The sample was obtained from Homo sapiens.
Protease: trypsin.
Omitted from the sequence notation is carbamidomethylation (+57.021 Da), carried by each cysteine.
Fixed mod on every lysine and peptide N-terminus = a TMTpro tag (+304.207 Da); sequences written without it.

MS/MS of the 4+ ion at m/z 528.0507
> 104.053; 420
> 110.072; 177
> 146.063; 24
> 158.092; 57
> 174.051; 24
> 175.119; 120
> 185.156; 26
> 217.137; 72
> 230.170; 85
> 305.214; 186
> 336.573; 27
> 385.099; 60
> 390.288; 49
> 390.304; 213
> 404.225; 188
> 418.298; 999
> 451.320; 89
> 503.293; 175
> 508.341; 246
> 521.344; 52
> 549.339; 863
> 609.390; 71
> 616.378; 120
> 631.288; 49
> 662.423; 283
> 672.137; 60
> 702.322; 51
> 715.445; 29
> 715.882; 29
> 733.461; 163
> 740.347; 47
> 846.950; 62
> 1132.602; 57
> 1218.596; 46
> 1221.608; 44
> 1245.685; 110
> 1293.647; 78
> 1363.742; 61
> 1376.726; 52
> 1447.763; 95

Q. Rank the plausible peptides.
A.
1. IMIAMLDRDHTGK [99%]

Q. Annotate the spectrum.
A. 104.053 immonium M, 110.072 immonium H, 305.214 cleaved tag, 390.304 a1, 418.298 b1, 451.320 y1, 508.341 y2, 521.344 a2, 549.339 b2, 609.390 y3, 662.423 b3, 715.445 b4-H2O, 733.461 b4, 1132.602 y7, 1245.685 y8, 1363.742 b9, 1376.726 y9, 1447.763 y10

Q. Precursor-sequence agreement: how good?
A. The error is +0.3 ppm relative to the theoretical m/z of 528.0506.

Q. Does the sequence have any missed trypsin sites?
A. After R8; 1 in total.

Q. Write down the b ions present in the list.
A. b1, b2, b3, b4 and b9.

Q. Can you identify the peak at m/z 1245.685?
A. Assignment for m/z 1245.685: y8, i.e. the last 8 residues (LDRDHTGK), charge 1+.